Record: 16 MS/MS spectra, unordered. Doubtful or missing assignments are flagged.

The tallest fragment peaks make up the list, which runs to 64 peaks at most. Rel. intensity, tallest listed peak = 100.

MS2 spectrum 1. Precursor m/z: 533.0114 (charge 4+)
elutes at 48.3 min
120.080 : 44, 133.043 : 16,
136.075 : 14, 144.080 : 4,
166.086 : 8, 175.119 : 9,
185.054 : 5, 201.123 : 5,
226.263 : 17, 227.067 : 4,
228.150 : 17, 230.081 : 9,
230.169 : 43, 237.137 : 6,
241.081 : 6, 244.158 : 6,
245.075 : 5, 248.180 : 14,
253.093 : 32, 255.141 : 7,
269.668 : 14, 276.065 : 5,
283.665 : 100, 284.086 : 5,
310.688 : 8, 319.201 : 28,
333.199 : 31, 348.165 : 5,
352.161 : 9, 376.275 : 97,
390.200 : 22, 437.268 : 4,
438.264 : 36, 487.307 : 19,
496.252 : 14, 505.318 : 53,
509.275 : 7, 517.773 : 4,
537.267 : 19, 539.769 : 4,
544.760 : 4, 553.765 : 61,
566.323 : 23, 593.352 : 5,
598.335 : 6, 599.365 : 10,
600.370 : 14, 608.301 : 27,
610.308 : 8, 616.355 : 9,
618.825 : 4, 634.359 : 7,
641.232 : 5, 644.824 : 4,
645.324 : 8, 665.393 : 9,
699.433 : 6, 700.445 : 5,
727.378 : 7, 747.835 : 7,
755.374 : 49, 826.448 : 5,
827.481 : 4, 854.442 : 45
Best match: (tmt)-C(cam)FAFVHDLC(cam)DEEK(tmt) at M+1
Confidence: secure
PTMs: a TMT 6/10/11-plex tag on the N-terminus, carbamidomethylation on C1, carbamidomethylation on C9 and a TMT 6/10/11-plex tag on K13; Intensity explained: 57%; Order not shown by the fragments: C9-D10
Assigned peaks:
  120.080 immonium F
  133.043 immonium C(cam)
  227.067 internal DE-H2O
  230.169 whole tag
  244.158 y2-H2O 2+
  245.075 internal DE
  253.093 internal HD
  276.065 internal C(cam)D
  352.161 internal VHD
  376.275 y1
  390.200 b1
  487.307 y2-H2O
  496.252 b6 2+
  505.318 y2
  509.275 a2
  537.267 b2
  544.760 b7-H2O 2+
  553.765 b7 2+
  608.301 b3
  610.308 b8 2+
  616.355 y3-H2O
  634.359 y3
  727.378 a4
  747.835 b10 2+
  755.374 b4
  826.448 a5
  854.442 b5

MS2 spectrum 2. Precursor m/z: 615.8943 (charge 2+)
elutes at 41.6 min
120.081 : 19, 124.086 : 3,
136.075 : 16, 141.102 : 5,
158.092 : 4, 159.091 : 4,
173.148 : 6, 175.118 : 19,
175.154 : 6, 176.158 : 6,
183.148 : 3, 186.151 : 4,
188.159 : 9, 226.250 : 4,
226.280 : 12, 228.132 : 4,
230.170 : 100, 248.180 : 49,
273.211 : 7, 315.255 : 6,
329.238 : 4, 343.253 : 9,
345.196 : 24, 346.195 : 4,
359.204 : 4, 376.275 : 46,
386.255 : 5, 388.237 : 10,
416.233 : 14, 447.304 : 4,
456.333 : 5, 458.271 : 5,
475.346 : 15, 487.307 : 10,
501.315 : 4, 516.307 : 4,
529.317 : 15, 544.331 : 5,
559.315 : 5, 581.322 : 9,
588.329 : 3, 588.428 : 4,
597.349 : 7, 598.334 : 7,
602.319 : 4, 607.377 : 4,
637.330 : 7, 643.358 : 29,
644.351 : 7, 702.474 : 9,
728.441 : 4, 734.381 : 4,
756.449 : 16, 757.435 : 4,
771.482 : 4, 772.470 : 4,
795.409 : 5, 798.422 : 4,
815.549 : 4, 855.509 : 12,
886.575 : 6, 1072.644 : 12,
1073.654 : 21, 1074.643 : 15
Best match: (tmt)-N(deam)ALNIVK(tmt)
Confidence: secure
PTMs: a TMT 6/10/11-plex tag on the N-terminus, deamidation on N1 and a TMT 6/10/11-plex tag on K7; Intensity explained: 46%; Order not shown by the fragments: none
Assigned peaks:
  230.170 whole tag
  345.196 b1
  376.275 y1
  388.237 a2
  416.233 b2
  475.346 y2
  501.315 a3
  529.317 b3
  588.428 y3
  607.377 parent-NH3 2+
  643.358 b4
  702.474 y4
  756.449 b5
  815.549 y5
  855.509 b6
  886.575 y6

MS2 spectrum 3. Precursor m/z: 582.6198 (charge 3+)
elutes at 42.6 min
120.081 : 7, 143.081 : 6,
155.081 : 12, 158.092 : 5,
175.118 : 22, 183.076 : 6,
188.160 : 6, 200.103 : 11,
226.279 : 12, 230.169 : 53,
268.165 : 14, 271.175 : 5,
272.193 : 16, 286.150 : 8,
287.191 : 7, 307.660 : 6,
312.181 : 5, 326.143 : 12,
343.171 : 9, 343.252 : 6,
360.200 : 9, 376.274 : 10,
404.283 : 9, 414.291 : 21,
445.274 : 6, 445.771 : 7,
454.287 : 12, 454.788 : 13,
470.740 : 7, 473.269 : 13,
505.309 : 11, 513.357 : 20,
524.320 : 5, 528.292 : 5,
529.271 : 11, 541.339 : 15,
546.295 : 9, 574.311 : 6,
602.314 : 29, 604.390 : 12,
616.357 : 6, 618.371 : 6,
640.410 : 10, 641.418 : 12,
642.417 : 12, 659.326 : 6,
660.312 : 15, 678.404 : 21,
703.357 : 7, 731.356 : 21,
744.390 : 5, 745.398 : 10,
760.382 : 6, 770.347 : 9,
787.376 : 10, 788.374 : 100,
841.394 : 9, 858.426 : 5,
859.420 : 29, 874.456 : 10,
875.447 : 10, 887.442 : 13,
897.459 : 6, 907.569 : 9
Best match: no confident match

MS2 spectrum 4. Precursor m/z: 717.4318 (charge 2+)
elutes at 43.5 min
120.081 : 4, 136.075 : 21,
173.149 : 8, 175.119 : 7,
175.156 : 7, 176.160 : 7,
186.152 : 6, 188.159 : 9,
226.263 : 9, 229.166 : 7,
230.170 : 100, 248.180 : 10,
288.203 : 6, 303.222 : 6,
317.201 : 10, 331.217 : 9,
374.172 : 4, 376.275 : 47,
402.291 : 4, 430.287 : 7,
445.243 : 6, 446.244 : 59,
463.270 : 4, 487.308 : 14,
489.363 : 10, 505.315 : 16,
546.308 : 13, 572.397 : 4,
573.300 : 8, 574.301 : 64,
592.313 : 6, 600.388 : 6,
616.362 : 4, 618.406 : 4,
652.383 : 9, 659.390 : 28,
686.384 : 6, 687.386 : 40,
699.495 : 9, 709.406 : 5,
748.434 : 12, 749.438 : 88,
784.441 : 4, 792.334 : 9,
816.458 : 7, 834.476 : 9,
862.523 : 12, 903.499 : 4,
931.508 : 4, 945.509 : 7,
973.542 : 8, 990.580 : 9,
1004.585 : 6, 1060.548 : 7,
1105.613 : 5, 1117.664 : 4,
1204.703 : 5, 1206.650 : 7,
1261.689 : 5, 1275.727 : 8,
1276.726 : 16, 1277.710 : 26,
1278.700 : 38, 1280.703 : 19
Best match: (tmt)-SLGISEELK(tmt)
Confidence: probable
PTMs: a TMT 6/10/11-plex tag on the N-terminus and a TMT 6/10/11-plex tag on K9; Intensity explained: 26%; Order not shown by the fragments: S5-E6
Assigned peaks:
  230.170 whole tag
  317.201 b1
  376.275 y1
  402.291 a2
  430.287 b2
  487.308 b3
  489.363 y2
  572.397 a4
  600.388 b4
  618.406 y3
  816.458 b6
  834.476 y5
  945.509 b7
  1004.585 y7
  1117.664 y8

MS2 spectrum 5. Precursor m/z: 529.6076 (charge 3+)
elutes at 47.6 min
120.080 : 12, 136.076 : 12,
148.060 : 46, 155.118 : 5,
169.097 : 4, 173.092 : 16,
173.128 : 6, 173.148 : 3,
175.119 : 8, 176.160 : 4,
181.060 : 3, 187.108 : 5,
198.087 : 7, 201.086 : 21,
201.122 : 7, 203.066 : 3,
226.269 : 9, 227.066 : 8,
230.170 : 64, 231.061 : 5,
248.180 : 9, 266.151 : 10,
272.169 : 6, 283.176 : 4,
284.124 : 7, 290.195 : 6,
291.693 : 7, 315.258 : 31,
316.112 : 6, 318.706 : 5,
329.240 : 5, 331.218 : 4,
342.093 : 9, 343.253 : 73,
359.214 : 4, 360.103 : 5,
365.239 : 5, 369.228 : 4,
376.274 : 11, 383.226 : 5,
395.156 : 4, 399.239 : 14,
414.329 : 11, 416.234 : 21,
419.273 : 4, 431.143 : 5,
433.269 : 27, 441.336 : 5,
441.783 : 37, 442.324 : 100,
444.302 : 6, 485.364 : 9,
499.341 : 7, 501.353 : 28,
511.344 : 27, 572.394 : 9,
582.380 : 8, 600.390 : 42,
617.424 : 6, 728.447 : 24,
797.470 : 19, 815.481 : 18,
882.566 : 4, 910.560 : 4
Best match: no confident match

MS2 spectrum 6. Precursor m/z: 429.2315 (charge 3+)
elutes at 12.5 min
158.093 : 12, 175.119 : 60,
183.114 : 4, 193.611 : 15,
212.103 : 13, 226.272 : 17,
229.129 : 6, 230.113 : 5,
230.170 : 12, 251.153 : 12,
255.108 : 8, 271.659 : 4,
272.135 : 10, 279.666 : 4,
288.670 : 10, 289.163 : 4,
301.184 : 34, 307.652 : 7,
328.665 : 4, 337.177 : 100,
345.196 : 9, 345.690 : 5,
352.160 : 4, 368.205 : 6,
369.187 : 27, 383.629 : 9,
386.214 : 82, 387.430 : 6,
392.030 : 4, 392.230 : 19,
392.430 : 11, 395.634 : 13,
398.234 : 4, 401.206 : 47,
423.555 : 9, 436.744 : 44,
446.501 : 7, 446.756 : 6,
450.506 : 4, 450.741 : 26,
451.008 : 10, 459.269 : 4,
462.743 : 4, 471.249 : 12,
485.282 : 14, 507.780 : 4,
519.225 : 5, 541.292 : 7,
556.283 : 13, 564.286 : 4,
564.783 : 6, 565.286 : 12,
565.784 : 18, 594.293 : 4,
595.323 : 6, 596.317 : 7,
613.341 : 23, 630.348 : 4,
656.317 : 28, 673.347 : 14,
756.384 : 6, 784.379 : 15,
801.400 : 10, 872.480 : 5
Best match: (tmt)-DRGDQVPNR
Confidence: secure
PTMs: a TMT 6/10/11-plex tag on the N-terminus; Intensity explained: 65%; Order not shown by the fragments: none
Assigned peaks:
  158.093 y1-NH3
  175.119 y1
  193.611 y3 2+
  212.103 internal PN
  230.170 whole tag
  251.153 b2 2+
  272.135 y2-NH3
  279.666 b3 2+
  289.163 y2
  328.665 b4-NH3 2+
  337.177 b4 2+
  345.196 b1
  368.205 y3-H2O
  369.187 y3-NH3
  386.214 y3
  401.206 b5 2+
  423.555 parent-NH3 3+
  450.741 b6 2+
  471.249 y8 2+
  485.282 y4
  541.292 b3-NH3
  556.283 b8 2+
  596.317 y5-NH3
  613.341 y5
  656.317 b4-NH3
  673.347 b4
  784.379 b5-NH3
  801.400 b5

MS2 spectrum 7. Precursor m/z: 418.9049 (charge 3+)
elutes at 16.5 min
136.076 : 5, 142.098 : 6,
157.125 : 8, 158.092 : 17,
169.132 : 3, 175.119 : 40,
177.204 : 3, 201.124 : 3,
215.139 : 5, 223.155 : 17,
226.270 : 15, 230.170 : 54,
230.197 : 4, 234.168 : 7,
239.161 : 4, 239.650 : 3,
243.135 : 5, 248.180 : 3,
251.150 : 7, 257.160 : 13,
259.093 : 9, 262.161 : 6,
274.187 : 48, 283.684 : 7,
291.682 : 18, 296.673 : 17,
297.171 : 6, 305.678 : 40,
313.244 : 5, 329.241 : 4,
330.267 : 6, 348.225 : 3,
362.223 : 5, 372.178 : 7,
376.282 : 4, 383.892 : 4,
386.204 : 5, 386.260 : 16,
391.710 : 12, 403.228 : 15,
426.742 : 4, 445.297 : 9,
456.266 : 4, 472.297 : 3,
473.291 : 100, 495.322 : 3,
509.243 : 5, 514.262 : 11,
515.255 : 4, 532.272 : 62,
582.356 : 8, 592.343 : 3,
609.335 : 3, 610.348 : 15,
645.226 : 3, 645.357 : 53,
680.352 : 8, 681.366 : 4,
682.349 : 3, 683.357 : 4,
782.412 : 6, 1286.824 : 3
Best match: DK(tmt)HIEEVR
Confidence: secure
PTMs: a TMT 6/10/11-plex tag on K2; Intensity explained: 76%; Order not shown by the fragments: D1-K2
Assigned peaks:
  158.092 y1-NH3
  175.119 y1
  215.139 internal IE-CO
  223.155 internal HI-CO
  230.170 whole tag
  243.135 internal IE
  251.150 internal HI
  257.160 y2-NH3
  259.093 internal EE
  274.187 y2
  296.673 b3-H2O 2+
  305.678 b3 2+
  362.223 b4 2+
  372.178 internal IEE
  386.204 y3-NH3
  391.710 y6 2+
  403.228 y3
  426.742 b5 2+
  445.297 a2
  456.266 b2-NH3
  473.291 b2
  495.322 internal K(tmt)H
  514.262 y4-H2O
  532.272 y4
  582.356 a3
  592.343 b3-H2O
  610.348 b3
  645.357 y5
  782.412 y6

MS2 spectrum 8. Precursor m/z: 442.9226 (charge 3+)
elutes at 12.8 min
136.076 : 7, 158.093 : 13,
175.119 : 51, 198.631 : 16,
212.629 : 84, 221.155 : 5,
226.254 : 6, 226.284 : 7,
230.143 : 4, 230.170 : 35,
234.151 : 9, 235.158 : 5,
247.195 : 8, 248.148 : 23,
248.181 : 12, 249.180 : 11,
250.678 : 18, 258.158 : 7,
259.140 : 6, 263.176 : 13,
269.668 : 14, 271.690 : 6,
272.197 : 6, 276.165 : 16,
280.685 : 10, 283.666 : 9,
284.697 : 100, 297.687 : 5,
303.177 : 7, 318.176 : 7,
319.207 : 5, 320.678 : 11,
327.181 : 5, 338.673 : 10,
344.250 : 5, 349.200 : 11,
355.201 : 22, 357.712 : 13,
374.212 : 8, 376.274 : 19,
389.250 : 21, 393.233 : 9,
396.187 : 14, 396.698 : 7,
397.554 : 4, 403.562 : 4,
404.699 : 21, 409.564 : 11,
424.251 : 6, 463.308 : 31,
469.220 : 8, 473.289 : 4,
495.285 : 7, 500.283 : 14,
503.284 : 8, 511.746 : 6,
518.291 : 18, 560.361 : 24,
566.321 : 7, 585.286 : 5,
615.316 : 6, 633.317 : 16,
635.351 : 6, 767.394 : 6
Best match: (tmt)-H(cam)AASNPSK(tmt)
Confidence: probable
PTMs: a TMT 6/10/11-plex tag on the N-terminus, carbamidomethylation on H1 and a TMT 6/10/11-plex tag on K8; Intensity explained: 31%; Order not shown by the fragments: none
Assigned peaks:
  212.629 b1 2+
  230.170 whole tag
  248.148 b2 2+
  280.685 y3 2+
  283.666 b3 2+
  318.176 b4-H2O 2+
  327.181 b4 2+
  376.274 y1
  424.251 b1
  463.308 y2
  495.285 b2
  560.361 y3
  566.321 b3
  635.351 b4-H2O
  767.394 b5

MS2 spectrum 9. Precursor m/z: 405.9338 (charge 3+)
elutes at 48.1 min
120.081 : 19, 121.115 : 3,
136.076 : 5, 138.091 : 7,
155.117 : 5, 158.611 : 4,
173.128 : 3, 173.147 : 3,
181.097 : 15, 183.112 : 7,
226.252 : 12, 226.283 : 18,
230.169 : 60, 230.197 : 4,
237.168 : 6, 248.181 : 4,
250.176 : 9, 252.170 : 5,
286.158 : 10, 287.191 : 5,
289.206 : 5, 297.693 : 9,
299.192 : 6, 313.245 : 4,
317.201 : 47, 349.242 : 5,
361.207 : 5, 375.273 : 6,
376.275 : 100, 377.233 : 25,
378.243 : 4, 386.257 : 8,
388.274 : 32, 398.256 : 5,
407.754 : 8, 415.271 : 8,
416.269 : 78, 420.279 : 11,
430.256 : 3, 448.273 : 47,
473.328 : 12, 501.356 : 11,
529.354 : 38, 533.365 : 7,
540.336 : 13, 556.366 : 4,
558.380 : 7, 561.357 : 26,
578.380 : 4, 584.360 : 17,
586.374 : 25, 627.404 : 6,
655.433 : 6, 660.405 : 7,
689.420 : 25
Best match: (tmt)-FALVT(-h2o)PK(tmt)
Confidence: probable
PTMs: a TMT 6/10/11-plex tag on the N-terminus, dehydration on T5 and a TMT 6/10/11-plex tag on K7; Intensity explained: 40%; Order not shown by the fragments: none
Assigned peaks:
  120.081 immonium F
  230.169 whole tag
  237.168 y2 2+
  349.242 a1
  376.275 y1
  377.233 b1
  420.279 y6 2+
  448.273 b2
  473.328 y2
  533.365 a3
  556.366 y3
  561.357 b3
  655.433 y4

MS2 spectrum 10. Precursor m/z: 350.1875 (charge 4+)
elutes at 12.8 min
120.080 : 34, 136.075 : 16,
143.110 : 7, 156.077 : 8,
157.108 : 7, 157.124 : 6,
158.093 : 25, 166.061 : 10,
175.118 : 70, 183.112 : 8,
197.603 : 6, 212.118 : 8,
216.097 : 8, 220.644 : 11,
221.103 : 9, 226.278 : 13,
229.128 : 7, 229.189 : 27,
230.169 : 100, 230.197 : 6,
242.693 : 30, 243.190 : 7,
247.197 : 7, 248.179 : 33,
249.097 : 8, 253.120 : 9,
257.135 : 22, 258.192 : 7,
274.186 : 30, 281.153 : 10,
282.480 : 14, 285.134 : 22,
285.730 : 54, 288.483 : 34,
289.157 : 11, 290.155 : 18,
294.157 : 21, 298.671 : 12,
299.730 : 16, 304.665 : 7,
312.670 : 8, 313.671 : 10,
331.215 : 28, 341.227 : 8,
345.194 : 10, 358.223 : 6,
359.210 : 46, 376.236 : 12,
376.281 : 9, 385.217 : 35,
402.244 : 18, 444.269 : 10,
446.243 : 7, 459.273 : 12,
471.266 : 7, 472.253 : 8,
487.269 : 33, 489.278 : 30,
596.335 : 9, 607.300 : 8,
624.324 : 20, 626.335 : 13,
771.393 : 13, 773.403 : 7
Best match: (tmt)-EQHFHSQVR at M+1
Confidence: secure
PTMs: a TMT 6/10/11-plex tag on the N-terminus; Intensity explained: 54%; Order not shown by the fragments: none
Assigned peaks:
  120.080 immonium F
  157.108 y1-H2O
  158.093 y1-NH3
  175.118 y1
  216.097 internal SQ
  230.169 whole tag
  274.186 y2
  285.134 internal HF
  304.665 y5-H2O 2+
  312.670 b3 2+
  313.671 y5 2+
  331.215 a1
  359.210 b1
  385.217 y3-NH3
  402.244 y3
  459.273 a2
  471.266 y4-H2O
  472.253 y4-NH3
  487.269 b2
  489.278 y4
  596.335 a3
  607.300 b3-NH3
  624.324 b3
  626.335 y5
  771.393 b4
  773.403 y6

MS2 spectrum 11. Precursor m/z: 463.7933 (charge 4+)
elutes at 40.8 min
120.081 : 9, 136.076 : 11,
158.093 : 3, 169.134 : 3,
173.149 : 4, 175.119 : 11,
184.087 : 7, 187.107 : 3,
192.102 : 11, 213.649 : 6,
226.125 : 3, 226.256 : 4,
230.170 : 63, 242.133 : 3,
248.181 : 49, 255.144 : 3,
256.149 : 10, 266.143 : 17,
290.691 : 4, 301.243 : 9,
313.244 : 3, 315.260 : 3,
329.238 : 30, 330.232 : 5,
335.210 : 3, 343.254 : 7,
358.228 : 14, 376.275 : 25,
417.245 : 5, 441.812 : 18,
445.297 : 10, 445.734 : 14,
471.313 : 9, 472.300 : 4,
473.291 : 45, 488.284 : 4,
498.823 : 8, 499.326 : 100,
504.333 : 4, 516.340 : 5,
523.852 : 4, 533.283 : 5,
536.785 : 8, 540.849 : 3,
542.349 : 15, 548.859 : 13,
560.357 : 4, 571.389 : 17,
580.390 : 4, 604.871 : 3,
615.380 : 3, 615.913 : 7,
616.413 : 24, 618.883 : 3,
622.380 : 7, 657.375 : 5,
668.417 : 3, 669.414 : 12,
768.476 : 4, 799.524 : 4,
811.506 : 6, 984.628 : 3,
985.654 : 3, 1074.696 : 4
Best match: (tmt)-VPVK(tmt)DVVDPS(-h2o)K(tmt)
Confidence: probable
PTMs: a TMT 6/10/11-plex tag on the N-terminus, a TMT 6/10/11-plex tag on K4, dehydration on S10 and a TMT 6/10/11-plex tag on K11; Intensity explained: 43%; Order not shown by the fragments: P2-K4
Assigned peaks:
  230.170 whole tag
  301.243 a1
  329.238 b1
  376.275 y1
  441.812 b4 2+
  445.297 y2
  499.326 b5 2+
  542.349 y3
  548.859 b6 2+
  657.375 y4
  669.414 internal PVK(tmt)D
  768.476 internal PVK(tmt)DV

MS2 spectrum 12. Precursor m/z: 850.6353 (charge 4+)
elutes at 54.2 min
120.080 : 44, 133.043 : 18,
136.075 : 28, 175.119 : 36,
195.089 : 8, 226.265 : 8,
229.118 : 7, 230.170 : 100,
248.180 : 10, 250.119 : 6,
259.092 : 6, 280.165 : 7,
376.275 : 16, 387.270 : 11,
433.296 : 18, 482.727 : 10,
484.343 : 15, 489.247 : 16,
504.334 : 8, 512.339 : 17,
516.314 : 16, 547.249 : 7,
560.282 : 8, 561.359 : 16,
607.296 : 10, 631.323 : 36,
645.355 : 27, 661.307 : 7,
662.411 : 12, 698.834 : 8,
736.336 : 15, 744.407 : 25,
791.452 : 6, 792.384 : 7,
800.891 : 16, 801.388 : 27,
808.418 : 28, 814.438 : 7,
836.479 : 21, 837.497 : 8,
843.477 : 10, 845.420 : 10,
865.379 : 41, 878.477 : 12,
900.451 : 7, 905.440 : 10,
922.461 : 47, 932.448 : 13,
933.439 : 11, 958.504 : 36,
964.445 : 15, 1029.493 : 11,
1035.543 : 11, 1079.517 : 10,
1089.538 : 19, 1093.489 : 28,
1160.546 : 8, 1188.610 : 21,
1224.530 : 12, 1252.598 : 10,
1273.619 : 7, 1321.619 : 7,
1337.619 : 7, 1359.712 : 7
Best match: (tmt)-M(ox)TEEEVEMLVAGHEDSN(deam)GC(cam)INYEELVR
Confidence: favoured
Assigned peaks:
  133.043 immonium C(cam)
  136.075 immonium Y
  175.119 y1
  230.170 whole tag
  387.270 y3
  516.314 y4
  607.296 b3
  645.355 y5
  736.336 b4
  808.418 y6
  865.379 b5
  900.451 b6-CH4SO
  905.440 y7-NH3
  922.461 y7
  964.445 b6
  1029.493 b7-CH4SO
  1035.543 y8
  1093.489 b7
  1224.530 b8
  1252.598 y10
  1273.619 b9-CH4SO
  1337.619 b9

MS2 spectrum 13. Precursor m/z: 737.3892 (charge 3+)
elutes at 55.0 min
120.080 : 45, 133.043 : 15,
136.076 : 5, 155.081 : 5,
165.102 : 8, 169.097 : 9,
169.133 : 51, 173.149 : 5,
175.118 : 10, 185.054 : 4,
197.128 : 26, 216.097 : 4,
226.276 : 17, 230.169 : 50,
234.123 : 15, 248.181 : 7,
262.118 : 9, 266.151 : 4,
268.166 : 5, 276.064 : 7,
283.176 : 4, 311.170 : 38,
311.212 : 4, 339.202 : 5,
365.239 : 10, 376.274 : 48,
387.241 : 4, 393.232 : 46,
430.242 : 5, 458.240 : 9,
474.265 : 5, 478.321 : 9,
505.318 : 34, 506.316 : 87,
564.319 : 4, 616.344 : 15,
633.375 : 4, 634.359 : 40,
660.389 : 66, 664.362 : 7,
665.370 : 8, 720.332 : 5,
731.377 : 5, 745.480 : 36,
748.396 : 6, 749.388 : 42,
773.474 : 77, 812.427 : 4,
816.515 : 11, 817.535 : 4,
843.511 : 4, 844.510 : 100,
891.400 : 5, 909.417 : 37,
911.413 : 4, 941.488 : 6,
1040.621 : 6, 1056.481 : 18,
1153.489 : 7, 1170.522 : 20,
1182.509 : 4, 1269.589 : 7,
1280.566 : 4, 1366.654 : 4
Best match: (tmt)-YLPGLAPVNFC(cam)DEEK(tmt)
Confidence: secure
PTMs: a TMT 6/10/11-plex tag on the N-terminus, carbamidomethylation on C11 and a TMT 6/10/11-plex tag on K15; Intensity explained: 86%; Order not shown by the fragments: P3-G4
Assigned peaks:
  120.080 immonium F
  133.043 immonium C(cam)
  136.076 immonium Y
  155.081 internal PG
  169.097 internal AP
  169.133 internal PV-CO
  197.128 internal PV
  230.169 whole tag
  234.123 internal NF-CO
  262.118 internal NF
  268.166 internal LPG
  276.064 internal C(cam)D
  311.170 internal PVN
  339.202 internal PGLA
  365.239 a1
  376.274 y1
  393.232 b1
  458.240 internal PVNF
  478.321 a2
  505.318 y2
  506.316 b2
  616.344 y3-H2O
  634.359 y3
  660.389 b4
  731.377 y4-H2O
  745.480 a5
  749.388 y4
  773.474 b5
  816.515 a6
  844.510 b6
  891.400 y5-H2O
  909.417 y5
  1056.481 y6
  1170.522 y7
  1269.589 y8
  1366.654 y9

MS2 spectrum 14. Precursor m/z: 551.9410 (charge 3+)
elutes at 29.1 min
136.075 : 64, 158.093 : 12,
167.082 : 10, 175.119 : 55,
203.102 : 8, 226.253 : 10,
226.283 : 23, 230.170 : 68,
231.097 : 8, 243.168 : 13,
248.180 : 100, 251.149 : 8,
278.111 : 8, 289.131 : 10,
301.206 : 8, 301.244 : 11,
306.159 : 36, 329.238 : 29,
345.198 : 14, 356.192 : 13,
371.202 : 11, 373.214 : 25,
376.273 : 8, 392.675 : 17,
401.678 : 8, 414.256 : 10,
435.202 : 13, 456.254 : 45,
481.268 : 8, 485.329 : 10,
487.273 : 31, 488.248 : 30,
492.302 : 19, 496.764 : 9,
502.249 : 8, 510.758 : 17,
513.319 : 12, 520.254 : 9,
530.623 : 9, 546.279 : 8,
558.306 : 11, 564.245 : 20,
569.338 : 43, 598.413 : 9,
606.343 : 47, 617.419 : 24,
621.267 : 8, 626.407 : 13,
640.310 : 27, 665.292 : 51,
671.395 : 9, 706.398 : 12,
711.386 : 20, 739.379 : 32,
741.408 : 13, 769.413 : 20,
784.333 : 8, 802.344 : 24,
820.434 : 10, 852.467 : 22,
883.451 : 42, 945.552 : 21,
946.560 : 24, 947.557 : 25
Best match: (tmt)-Q(-nh3)DPSVLHTEEMR
Confidence: favoured
Assigned peaks:
  158.093 y1-NH3
  175.119 y1
  230.170 whole tag
  289.131 y2-NH3
  306.159 y2
  392.675 y6-H2O 2+
  401.678 y6 2+
  435.202 y3
  564.245 y4
  640.310 b4
  665.292 y5
  711.386 a5
  739.379 b5
  784.333 y6-H2O
  802.344 y6
  852.467 b6

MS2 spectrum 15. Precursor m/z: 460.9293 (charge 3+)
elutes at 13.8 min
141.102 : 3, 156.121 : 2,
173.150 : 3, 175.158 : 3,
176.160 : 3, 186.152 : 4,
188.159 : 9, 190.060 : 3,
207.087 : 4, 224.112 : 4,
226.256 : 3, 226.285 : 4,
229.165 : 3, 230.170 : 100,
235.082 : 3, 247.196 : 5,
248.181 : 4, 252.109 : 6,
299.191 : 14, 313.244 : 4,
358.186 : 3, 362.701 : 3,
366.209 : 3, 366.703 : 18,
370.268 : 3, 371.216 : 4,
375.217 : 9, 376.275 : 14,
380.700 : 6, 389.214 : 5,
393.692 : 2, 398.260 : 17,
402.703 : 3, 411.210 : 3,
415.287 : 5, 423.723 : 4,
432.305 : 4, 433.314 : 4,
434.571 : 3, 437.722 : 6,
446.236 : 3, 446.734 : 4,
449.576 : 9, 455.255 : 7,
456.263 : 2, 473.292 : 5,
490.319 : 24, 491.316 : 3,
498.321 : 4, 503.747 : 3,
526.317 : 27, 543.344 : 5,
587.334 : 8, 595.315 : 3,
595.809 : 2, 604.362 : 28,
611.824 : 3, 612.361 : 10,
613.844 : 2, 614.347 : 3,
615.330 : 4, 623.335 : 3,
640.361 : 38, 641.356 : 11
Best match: (tmt)-S(-h2o)VQNHNNK(tmt)
Confidence: probable
PTMs: a TMT 6/10/11-plex tag on the N-terminus, dehydration on S1 and a TMT 6/10/11-plex tag on K8; Intensity explained: 64%; Order not shown by the fragments: none
Assigned peaks:
  224.112 internal NH-CO
  230.170 whole tag
  252.109 internal NH
  299.191 b1
  362.701 y4-NH3 2+
  370.268 a2
  371.216 y4 2+
  376.275 y1
  380.700 b5-NH3 2+
  389.214 b5 2+
  398.260 b2
  437.722 b6-NH3 2+
  446.236 b6 2+
  455.255 parent-NH3 3+
  473.292 y2-NH3
  490.319 y2
  498.321 a3
  526.317 b3
  587.334 y3-NH3
  604.362 y3
  623.335 b4-NH3
  640.361 b4

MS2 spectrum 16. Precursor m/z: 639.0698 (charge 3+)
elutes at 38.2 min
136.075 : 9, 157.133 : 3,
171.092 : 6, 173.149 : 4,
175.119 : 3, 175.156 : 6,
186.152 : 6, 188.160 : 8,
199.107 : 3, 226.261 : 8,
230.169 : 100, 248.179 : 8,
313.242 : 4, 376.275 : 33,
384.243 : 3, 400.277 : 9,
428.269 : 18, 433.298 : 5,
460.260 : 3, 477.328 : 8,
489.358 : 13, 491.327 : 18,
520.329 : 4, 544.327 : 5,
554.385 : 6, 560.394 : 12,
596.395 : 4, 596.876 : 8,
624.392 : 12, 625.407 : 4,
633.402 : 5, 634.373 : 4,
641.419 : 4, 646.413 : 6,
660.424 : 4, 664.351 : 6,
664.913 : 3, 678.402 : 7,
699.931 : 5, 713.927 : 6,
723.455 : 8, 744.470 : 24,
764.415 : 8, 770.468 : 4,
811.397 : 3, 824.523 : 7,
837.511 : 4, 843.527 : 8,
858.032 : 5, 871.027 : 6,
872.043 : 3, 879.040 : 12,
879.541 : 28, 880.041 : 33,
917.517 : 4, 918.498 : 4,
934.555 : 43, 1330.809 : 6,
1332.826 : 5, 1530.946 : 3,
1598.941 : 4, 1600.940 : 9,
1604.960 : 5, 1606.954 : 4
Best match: (tmt)-PTPVK(tmt)PNYALK(tmt)
Confidence: secure
PTMs: a TMT 6/10/11-plex tag on the N-terminus, a TMT 6/10/11-plex tag on K5 and a TMT 6/10/11-plex tag on K11; Intensity explained: 56%; Order not shown by the fragments: P1-T2, P3-V4
Assigned peaks:
  136.075 immonium Y
  230.169 whole tag
  376.275 y1
  400.277 a2
  428.269 b2
  489.358 y2
  491.327 b5 2+
  554.385 internal PVK(tmt)
  560.394 y3
  596.395 a4
  596.876 b7 2+
  624.392 b4
  633.402 parent-NH3 3+
  646.413 y7 2+
  678.402 b8 2+
  713.927 b9 2+
  723.455 y4
  744.470 y9 2+
  770.468 b10 2+
  837.511 y5
  934.555 y6

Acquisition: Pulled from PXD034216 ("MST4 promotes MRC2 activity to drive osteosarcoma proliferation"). This one is from Homo sapiens. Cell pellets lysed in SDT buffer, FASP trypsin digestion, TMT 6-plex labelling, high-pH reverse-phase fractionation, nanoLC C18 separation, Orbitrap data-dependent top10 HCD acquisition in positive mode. The sample: strain: SaOS-2; material: osteosarcoma cells; tmt mix: MST4 overexpression and empty vector control, three replicates each. Proteins were proteolysed with trypsin. Acquisition: HCD on Orbitrap Fusion.